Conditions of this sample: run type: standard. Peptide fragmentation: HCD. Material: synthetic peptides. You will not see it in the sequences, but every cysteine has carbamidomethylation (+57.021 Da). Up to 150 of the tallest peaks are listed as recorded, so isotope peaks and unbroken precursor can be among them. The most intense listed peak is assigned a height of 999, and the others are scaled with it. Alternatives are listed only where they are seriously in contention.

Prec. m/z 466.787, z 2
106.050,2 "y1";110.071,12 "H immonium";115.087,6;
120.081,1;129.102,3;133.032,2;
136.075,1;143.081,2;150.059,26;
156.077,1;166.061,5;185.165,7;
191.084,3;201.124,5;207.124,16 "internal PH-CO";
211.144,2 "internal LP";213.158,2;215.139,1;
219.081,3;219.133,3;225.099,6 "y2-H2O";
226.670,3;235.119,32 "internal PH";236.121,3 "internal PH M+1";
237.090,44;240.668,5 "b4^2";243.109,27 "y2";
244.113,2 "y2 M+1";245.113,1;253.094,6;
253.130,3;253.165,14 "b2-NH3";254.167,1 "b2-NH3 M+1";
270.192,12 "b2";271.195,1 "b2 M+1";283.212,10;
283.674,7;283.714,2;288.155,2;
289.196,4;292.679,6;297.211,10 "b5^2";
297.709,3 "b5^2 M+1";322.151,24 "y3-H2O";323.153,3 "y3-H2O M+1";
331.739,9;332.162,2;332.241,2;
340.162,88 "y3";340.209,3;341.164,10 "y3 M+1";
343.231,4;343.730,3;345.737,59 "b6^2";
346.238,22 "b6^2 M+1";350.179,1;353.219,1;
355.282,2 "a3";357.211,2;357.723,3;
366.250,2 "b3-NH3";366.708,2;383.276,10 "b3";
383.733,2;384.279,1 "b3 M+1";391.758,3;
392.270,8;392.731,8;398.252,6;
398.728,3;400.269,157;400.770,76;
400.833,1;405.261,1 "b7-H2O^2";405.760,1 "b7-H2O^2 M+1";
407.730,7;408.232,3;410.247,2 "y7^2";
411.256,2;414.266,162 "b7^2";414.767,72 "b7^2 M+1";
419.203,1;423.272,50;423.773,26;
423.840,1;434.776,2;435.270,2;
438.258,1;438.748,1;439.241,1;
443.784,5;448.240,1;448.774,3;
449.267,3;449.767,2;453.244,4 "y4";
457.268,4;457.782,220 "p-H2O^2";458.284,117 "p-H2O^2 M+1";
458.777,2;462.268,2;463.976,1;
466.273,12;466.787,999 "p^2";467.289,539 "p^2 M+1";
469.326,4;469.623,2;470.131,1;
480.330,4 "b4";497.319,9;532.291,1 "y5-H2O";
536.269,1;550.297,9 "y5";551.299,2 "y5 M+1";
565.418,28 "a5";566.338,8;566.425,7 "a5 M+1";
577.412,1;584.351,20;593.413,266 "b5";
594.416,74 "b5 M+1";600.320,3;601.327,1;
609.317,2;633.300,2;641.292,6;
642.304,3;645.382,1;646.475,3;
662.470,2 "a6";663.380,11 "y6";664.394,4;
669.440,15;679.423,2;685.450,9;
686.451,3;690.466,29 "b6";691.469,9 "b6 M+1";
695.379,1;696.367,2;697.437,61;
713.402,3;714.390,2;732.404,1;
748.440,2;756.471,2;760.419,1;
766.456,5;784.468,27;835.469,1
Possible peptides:
1) LRLPLPHS: 99%
Molecular formula: C43H73N13O10
Monoisotopic mass: 931.5603 Da
Residues the ladder does not order: none